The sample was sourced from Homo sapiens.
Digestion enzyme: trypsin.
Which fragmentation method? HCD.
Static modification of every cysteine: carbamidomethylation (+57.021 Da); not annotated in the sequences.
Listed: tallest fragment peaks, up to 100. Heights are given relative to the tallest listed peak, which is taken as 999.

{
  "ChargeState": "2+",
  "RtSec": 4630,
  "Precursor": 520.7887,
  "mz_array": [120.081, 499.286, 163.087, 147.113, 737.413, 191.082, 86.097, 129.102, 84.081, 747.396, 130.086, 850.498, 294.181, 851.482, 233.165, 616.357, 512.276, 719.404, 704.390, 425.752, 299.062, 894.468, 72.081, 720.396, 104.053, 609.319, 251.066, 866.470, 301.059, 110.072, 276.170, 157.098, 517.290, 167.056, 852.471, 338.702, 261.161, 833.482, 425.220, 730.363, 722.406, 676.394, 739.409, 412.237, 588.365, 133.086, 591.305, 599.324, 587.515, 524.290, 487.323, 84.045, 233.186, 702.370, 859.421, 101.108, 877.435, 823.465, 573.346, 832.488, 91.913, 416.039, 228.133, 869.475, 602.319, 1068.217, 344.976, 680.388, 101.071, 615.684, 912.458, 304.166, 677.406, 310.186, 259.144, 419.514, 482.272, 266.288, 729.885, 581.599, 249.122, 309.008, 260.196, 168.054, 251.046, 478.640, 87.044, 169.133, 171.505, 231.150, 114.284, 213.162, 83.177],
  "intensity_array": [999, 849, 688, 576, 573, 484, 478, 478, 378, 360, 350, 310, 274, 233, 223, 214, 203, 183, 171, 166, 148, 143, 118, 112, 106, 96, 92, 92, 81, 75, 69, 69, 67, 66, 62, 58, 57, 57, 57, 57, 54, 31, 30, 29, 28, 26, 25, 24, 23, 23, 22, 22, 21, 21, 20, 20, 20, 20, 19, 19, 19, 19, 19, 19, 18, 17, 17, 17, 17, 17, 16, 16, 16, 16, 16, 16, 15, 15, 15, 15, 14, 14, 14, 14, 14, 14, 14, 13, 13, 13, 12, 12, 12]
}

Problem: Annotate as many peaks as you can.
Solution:
mz,ion
72.081,imm V
84.081,imm K-NH3
86.097,imm L/I
101.108,imm K
104.053,imm M
120.081,imm F
129.102,y1-H2O
130.086,y1-NH3
147.113,y1
163.087,a1
191.082,b1
276.170,a2
294.181,y2
304.166,b2
425.220,y3
425.752,y7(2+)
512.276,prec-NH3(2+)
517.290,b4
524.290,y4
588.365,a5
616.357,b5
680.388,y5
719.404,a6
737.413,y6
747.396,b6
850.498,y7
866.470,a7
877.435,b7-NH3
894.468,b7

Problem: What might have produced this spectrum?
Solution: [Carbamyl]-FLGRVMFK
Assignment confidence: 0.99

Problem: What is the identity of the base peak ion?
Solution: What appears at m/z 120.081 is imm F, namely the immonium ion of phenylalanine.

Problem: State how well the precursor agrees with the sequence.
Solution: Against the calculated m/z of 520.7891, the error is -0.8 ppm.

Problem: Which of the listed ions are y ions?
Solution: y1, y2, y3, y4, y5, y6 and y7.

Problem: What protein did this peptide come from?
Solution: Sodium/potassium-transporting ATPase subunit beta-3 (ATP1B3, P54709), residues 267 to 274.